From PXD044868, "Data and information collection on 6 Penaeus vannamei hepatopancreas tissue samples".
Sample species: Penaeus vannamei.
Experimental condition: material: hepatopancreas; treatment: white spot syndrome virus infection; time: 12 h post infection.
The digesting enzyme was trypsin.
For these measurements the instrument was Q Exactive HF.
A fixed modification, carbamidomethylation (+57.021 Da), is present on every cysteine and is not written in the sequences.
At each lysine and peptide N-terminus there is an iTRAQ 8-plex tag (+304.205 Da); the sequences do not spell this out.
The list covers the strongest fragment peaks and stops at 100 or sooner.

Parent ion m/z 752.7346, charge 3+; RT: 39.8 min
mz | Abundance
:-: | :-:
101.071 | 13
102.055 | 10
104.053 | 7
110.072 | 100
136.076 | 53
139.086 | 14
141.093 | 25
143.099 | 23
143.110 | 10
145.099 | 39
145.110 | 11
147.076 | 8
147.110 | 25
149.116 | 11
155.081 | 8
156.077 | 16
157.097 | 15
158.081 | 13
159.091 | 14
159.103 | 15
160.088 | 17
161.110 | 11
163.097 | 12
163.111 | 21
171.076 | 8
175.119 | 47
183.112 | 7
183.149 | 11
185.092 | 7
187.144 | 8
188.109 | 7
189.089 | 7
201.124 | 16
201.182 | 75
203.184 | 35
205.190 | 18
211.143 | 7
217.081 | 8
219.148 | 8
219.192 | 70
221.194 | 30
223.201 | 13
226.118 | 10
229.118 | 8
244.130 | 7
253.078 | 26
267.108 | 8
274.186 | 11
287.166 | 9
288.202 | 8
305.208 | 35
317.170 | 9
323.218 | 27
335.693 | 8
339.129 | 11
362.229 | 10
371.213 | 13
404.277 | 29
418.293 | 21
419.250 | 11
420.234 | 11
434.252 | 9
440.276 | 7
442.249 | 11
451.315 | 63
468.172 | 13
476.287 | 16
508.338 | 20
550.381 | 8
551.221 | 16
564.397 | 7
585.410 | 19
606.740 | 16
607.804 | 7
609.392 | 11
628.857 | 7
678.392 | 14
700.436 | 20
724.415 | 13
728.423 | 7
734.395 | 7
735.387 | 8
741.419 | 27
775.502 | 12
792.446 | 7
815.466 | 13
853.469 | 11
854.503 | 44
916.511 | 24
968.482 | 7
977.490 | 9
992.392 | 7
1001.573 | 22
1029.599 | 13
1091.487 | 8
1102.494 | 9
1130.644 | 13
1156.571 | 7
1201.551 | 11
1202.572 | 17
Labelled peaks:
451.32: y1
508.34: y2
609.39: y3
724.42: y4
968.48: y6
1156.57: y8
419.25: b1
741.42: b5
854.50: b6
1001.57: b7
102.06: immonium E
ID: NGPPALFVSTDEDTGK 90%
Modified residues: only the fixed ones
Molecular formula: C85[13C]14H158N24[15N]2O33
Error: -3.3 ppm
Share of listed intensity explained: 14%
Bond coverage: 10 of 15
Neutral mass: 2255.182 Da